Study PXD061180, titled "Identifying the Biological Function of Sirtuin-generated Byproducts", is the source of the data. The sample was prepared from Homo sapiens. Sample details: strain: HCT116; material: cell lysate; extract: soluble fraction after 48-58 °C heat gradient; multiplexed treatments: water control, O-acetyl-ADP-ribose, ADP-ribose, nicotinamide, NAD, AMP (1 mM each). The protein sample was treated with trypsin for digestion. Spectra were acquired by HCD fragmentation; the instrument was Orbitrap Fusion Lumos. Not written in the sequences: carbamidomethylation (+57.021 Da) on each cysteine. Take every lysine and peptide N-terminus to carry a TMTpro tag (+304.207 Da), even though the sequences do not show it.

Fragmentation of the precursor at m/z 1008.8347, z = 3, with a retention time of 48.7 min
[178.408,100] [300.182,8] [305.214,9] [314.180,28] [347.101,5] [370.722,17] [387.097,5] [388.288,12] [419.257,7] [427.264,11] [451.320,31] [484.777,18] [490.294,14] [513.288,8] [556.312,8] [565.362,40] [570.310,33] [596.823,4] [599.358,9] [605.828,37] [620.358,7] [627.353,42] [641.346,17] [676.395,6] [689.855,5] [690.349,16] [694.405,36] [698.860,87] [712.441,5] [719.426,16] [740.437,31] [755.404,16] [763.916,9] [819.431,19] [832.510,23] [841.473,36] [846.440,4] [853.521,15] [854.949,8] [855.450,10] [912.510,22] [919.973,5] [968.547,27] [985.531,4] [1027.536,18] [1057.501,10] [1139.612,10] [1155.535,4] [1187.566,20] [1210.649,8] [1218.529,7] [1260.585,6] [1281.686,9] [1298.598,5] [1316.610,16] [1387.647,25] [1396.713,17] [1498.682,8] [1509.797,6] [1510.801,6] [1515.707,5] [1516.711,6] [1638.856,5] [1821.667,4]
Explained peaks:
451.320 → y(1)+ +K
565.362 → y(2)+ +N
694.405 → y(3)+ +E
841.473 → y(4)+ +F
912.510 → y(5)+ +A
1027.536 → y(6)+ +D
1187.566 → y(7)+ +C
1316.610 → y(8)+ +E
1387.647 → y(9)+ +A
1515.707 → y(10)+ +Q
419.257 → b(1)+ +N
490.294 → b(2)+ +A
627.353 → b(3)+ +H
314.180 → b(3)++
740.437 → b(4)+ +I
370.722 → b(4)++
853.521 → b(5)+ +L
427.264 → b(5)++
968.547 → b(6)+ +D
484.777 → b(6)++
513.288 → b(7)++ +G
1139.612 → b(8)+ +N
570.310 → b(8)++
1210.649 → b(9)+ +A
605.828 → b(9)++
1281.686 → b(10)+ +A
641.346 → b(10)++
1396.713 → b(11)+ +D
698.860 → b(11)++
1509.797 → b(12)+ +L
755.404 → b(12)++
819.431 → b(13)++ +Q
854.949 → b(14)++ +A
676.395 → y(3)-H2O+
1298.598 → y(8)-H2O+
1498.682 → y(10)-NH3+
596.823 → b(9)-H2O++
689.855 → b(11)-H2O++
690.349 → b(11)-NH3++
846.440 → b(14)-NH3++
599.358 → a(3)+
712.441 → a(4)+
347.101 → internal CDA
305.214 → tag ion
855.450 → b(14)++ isotope
1510.801 → b(12)+ isotope
1516.711 → y(10)+ isotope
Likeliest peptide: NAHILDGNAADLQAECDAFENK - 99%
PTMs: only the fixed ones
Calculated mass: 3023.4904 Da
Explained intensity: 78%
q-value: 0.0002
Protein: Glucosamine-6-phosphate deaminase 2 (GNPDA2, Q8TDQ7)
Organism: Homo sapiens
Neutral mass: 3023.482 Da
Termini: one end was not made by the enzyme